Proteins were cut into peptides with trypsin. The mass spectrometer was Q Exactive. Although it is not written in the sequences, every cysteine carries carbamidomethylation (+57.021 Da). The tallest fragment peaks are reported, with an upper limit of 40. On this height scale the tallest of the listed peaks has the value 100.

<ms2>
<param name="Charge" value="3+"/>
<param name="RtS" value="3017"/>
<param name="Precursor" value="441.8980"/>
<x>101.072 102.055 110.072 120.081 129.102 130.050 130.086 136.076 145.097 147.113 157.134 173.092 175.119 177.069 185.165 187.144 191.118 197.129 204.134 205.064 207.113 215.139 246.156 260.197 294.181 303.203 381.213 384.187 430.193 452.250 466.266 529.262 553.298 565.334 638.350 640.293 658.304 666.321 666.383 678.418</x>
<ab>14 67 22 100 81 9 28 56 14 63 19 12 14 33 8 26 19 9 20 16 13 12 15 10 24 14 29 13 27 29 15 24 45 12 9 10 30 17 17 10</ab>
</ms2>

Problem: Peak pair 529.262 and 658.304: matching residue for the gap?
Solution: The step is 129.042; glutamate (E) has residue mass 129.043 and matches it.

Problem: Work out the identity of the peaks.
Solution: 147.11 is y1 | 294.18 is y2 | 381.21 is y3 | 452.25 is y4 | 553.30 is y5 | 666.38 is y6 | 430.19 is b4 | 529.26 is b5 | 658.30 is b6 | 129.10 is y1-H2O | 130.09 is y1-NH3 | 640.29 is b6-H2O | 145.10 is int(TA-CO) | 173.09 is int(TA) | 187.14 is int(IT-CO) | 197.13 is int(IT-H2O) | 215.14 is int(IT) | 102.06 is Imm-E | 120.08 is Imm-F

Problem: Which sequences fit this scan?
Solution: KGEDVEITASFK, 99%

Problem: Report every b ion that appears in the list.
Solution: b4, b5 and b6.

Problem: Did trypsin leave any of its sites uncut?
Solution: 1 (after K1).